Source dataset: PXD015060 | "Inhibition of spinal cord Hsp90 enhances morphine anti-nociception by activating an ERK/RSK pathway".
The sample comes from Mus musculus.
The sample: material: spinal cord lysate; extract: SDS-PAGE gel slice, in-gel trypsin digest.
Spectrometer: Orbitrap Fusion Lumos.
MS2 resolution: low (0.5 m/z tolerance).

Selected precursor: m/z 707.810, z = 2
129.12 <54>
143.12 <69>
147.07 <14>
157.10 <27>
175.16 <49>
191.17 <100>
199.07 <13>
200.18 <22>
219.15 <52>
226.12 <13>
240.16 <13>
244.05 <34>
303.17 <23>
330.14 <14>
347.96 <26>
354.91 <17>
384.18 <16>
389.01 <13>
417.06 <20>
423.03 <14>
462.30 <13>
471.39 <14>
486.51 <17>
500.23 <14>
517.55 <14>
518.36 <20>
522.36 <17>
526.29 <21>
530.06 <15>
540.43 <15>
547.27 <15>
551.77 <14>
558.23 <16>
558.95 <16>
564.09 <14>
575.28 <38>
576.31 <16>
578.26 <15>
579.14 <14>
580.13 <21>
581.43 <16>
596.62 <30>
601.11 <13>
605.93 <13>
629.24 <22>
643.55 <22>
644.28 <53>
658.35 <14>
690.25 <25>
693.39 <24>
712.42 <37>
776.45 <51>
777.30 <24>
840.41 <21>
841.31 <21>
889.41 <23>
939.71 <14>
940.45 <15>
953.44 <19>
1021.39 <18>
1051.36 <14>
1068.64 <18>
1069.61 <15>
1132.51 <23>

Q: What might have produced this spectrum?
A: SMENIM(ox)EM(ox)NKR - very strong

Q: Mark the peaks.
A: y1-H2O (157.10) | y1 (175.16) | a2 (191.17) | b2 (219.15) | y2 (303.17) | b3-H2O (330.14) | b4 (462.30) | y4-NH3 or a5 (547.27) | b5-NH3 (558.23) | b5 (575.28) | b5 isotope (576.31) | y5 (693.39) | y6 (840.41) | y7 (953.44)

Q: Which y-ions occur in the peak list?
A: y1, y2, y5, y6 and y7.

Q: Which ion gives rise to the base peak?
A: At m/z 191.17: a2, corresponding to the first 2 residues (SM), charge 1+, minus CO.

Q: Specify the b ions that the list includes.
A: b2, b4 and b5.